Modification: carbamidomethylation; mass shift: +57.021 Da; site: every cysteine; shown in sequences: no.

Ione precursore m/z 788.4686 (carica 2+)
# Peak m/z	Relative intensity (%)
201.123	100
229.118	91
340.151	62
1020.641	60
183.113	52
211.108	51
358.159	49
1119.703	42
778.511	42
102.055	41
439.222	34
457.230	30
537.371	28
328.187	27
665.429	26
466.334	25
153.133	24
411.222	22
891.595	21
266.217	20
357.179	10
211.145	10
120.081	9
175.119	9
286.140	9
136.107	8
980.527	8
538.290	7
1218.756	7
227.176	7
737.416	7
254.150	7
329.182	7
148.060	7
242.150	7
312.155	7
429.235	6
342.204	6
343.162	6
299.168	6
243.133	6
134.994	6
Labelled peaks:
153.133,y1 +K[Label:13C(6)]
266.217,y2 +I
466.334,y4 +TV
537.371,y5 +A
665.429,y6 +Q
778.511,y7 +I
891.595,y8 +I
1020.641,y9 +E
1119.703,y10 +V
1218.756,y11 +V
229.118,b2 +EV
358.159,b3 +E
457.230,b4 +V
136.107,y1-NH3
211.108,b2-H2O
340.151,b3-H2O
439.222,b4-H2O
538.290,b5-H2O
102.055,a1
201.123,a2
429.235,a4
227.176,internal-II
242.150,internal-IQ
243.133,internal-EI
328.187,internal-VEV
342.204,internal-VEI
Proposed sequence: EVEVVEIIQATVIK[Label:13C(6)] [99%]
Share of listed intensity explained: 82%
Cleavages seen: 11 of 13
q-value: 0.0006
Species: Mus musculus
Precursor neutral mass: 1574.923 Da
Order taken from the database: E1-V2, T11-V12

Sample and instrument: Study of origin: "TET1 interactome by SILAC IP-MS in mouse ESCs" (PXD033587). Sample from Mus musculus. Conditions of this sample: material: embryonic stem cells; silac mix: Tet1 FLAG IP (light) vs empty vector IP (heavy). The proteins underwent trypsin digestion. The instrument was LTQ Orbitrap Velos, and the fragmentation method was HCD.